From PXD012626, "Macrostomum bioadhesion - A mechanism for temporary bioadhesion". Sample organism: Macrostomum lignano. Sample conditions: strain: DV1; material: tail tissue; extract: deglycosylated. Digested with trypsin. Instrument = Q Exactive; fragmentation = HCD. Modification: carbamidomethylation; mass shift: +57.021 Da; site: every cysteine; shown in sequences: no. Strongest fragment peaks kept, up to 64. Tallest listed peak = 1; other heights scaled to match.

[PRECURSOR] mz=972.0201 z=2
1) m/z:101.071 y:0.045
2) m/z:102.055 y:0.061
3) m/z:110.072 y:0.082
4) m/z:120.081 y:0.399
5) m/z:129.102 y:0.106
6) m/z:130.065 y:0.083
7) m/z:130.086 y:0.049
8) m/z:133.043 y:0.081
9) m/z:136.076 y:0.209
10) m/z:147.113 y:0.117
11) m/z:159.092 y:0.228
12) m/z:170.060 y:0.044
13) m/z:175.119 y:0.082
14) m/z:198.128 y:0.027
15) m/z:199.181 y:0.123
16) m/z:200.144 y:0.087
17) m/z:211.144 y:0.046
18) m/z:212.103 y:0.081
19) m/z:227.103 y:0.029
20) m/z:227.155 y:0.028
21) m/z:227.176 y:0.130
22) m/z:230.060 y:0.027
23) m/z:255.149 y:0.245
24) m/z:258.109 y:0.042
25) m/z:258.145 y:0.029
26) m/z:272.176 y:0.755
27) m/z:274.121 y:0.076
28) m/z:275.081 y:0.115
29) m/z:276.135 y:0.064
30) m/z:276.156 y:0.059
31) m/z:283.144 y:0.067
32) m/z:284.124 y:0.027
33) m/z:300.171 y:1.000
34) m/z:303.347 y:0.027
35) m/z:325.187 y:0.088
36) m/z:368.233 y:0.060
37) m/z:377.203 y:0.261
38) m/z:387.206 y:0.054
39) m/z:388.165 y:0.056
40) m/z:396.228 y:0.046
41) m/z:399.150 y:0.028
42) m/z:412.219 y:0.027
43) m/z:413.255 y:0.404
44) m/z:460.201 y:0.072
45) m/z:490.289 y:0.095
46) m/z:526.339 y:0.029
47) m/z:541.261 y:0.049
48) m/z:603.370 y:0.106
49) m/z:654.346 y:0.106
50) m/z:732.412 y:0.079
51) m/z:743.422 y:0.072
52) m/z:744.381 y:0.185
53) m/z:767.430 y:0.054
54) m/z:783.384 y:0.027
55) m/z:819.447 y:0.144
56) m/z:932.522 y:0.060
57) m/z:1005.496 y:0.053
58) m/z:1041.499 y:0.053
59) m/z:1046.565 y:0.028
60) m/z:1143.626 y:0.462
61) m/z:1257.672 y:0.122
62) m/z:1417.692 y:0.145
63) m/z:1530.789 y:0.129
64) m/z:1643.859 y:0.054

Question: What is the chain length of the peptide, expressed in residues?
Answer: Length: 16 residues.

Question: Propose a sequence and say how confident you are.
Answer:
1. WLLLCNPNLSELITEK: 0.99

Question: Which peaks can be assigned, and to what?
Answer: E immonium (102.055); y1-H2O (129.102); y1-NH3 (130.086); C(cam) immonium (133.043); y1 (147.113); W immonium (159.092); int. LL-CO (199.181); int. NP (212.103); int. LL (227.176); y2-H2O (258.145); a2 (272.176); int. LC (274.121); int. CN (275.081); y2 (276.156); b2 (300.171); int. PNL (325.187); y3 (377.203); int. LLC (387.206); int. LCN (388.165); int. PNLS (412.219); b3 (413.255); y4 (490.289); b4 (526.339); int. PNLSE (541.261); y5 (603.370); int. PNLSEL (654.346); y6 (732.412); b6-NH3 (783.384); y7 (819.447); y8 (932.522); y9 (1046.565); y10 (1143.626); y11 (1257.672); y12 (1417.692); y13 (1530.789); y14 (1643.859)

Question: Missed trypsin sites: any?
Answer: It has none.

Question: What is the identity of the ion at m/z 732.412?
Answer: The ion y6 accounts for m/z 732.412: the last 6 residues (ELITEK), charge 1+.